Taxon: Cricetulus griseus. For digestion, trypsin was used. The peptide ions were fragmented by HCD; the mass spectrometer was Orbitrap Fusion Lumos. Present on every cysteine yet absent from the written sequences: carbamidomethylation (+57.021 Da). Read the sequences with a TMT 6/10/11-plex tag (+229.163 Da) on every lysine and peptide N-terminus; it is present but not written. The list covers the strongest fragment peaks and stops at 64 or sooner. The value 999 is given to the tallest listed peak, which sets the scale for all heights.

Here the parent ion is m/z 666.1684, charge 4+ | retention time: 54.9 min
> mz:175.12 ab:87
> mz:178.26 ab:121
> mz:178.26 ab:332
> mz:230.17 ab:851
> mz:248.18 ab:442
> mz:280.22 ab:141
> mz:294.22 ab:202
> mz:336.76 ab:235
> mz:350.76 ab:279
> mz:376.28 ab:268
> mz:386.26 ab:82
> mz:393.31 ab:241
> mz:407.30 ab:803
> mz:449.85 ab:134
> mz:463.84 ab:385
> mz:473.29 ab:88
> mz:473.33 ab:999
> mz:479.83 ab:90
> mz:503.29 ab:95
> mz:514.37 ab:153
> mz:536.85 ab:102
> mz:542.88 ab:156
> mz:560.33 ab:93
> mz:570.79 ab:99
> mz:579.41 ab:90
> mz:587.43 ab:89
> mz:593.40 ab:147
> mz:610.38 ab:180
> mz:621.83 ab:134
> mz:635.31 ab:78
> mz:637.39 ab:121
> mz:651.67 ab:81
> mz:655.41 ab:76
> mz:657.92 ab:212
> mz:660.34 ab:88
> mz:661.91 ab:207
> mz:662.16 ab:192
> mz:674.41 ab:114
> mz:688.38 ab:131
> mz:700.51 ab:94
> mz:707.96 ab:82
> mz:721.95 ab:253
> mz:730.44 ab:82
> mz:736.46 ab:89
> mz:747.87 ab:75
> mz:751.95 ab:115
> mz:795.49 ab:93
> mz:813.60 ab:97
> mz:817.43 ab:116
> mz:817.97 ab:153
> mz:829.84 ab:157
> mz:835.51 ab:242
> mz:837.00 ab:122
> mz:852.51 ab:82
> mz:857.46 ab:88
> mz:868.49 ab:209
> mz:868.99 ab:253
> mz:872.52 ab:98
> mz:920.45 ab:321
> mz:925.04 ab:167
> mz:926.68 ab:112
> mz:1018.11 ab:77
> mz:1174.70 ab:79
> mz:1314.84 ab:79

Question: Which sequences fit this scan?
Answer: KLLITGTEQFNQKPK
P(correct): 0.99

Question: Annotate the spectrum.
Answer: 473.33 -> y2, 230.17 -> intact tag, 407.30 -> b3++, 463.84 -> b4++, 350.76 -> b2++, 376.28 -> y1, 868.99 -> y11++ iso1, 721.95 -> b9++, 657.92 -> b8++, 868.49 -> y11++, 661.91 -> prec-NH3++++, 294.22 -> b1++, 662.16 -> prec-NH3++++ iso1, 610.38 -> y6++, 925.04 -> y12++, 542.88 -> b6++, 817.97 -> y10++, 514.37 -> b5++, 593.40 -> b7++, 674.41 -> y7++, 926.68 -> b4, 536.85 -> y5++, 813.60 -> b3, 700.51 -> b2, 795.49 -> b10++, 479.83 -> y4++, 587.43 -> b1, 852.51 -> b11++, 730.44 -> b13+++, 1314.84 -> b8

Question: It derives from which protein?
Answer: Golgi-specific brefeldin A-resistance guanine nucleotide exchange factor 1 (GBF1, Q9R1D7), residues 699 to 713; number of other genes with the same peptide: 2.

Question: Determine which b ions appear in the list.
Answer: b1, b2, b3, b4, b5, b6, b7, b8, b9, b10, b11 and b13.

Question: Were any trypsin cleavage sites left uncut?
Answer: Yes, 1: after K1.

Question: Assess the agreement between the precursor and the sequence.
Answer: m/z (calc) = 666.1673; error = +1.7 ppm.